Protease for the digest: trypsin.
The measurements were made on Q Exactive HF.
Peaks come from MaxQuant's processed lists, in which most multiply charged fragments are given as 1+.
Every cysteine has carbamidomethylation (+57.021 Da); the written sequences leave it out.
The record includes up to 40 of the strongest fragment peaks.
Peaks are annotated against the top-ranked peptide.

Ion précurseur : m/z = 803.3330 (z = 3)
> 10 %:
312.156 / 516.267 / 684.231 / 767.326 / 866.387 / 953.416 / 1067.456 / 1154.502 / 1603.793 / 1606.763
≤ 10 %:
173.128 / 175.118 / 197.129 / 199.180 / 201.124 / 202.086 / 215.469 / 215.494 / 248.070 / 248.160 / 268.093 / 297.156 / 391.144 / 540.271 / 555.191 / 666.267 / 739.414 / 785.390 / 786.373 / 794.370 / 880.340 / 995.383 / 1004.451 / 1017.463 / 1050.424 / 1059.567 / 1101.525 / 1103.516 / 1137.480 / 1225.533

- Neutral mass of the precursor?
  Take the m/z, subtract 1.00728, multiply what remains by 3, and you get 2406.977 Da.

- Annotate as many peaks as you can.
  173.128 is internal VT-CO, 197.129 is internal PV, 201.124 is internal VT, 248.070 is b2, 248.160 is y2, 312.156 is internal PVD, 555.191 is b5, 666.267 is y5, 684.231 is b6, 767.326 is y6, 866.387 is y7, 880.340 is b8, 953.416 is y8, 995.383 is b9, 1050.424 is y9-NH3, 1067.456 is y9, 1137.480 is y10-NH3, 1154.502 is y10, 1225.533 is y11

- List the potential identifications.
  CSSGYEPVDSTASNSVTCEETK (very strong)

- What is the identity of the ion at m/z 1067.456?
  The ion y9 gives the peak at m/z 1067.456; it corresponds to the last 9 residues (NSVTCEETK), charge 1+.